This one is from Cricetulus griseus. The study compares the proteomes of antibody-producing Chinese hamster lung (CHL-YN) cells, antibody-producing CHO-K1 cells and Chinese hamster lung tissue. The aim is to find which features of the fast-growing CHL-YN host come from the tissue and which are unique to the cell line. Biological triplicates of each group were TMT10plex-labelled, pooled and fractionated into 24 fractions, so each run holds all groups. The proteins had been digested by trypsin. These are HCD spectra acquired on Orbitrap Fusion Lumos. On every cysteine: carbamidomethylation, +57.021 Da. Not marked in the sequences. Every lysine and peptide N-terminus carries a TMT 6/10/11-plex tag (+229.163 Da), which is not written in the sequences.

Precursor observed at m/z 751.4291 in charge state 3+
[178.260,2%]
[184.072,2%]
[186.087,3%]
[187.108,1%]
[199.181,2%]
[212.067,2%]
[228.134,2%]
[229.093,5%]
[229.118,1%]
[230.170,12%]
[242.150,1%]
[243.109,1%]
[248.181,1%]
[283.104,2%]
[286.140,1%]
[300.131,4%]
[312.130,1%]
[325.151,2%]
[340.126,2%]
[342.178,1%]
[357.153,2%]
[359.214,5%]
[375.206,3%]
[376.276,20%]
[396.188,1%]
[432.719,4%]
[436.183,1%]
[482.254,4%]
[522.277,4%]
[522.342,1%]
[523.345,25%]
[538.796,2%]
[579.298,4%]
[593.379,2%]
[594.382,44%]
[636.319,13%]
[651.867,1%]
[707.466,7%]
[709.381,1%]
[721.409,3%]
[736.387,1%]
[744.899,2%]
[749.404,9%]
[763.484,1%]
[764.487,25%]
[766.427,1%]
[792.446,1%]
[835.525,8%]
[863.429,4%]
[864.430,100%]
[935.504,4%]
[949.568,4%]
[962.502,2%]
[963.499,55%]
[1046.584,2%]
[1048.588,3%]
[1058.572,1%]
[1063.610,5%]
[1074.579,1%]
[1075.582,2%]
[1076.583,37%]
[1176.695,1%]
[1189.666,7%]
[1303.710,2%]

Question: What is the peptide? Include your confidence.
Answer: EYGGLDVLINNAGIAFK
Match confidence: 0.99
Other candidates: none

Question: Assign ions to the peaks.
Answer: 376.276 [y(1)] | 523.345 [y(2)] | 594.382 [y(3)] | 707.466 [y(4)] | 764.487 [y(5)] | 835.525 [y(6)] | 949.568 [y(7)] | 1063.610 [y(8)] | 1176.695 [y(9)] | 359.214 [b(1)] | 522.277 [b(2)] | 579.298 [b(3)] | 636.319 [b(4)] | 749.404 [b(5)] | 864.430 [b(6)] | 963.499 [b(7)] | 1076.583 [b(8)] | 1189.666 [b(9)] | 1303.710 [b(10)] | 1046.584 [y(8)-NH3] | 1058.572 [b(8)-H2O] | 721.409 [a(5)] | 935.504 [a(7)] | 1048.588 [a(8)] | 186.087 [internal NA] | 228.134 [internal IN] | 229.093 [internal NN] | 229.118 [internal LD] | 242.150 [internal AGI] | 243.109 [internal NAG] | 286.140 [internal GLD] | 300.131 [internal NNA] | 342.178 [internal INN] | 357.153 [internal NNAG] | 230.170 [cleaved tag]

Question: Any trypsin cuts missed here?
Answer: There are none.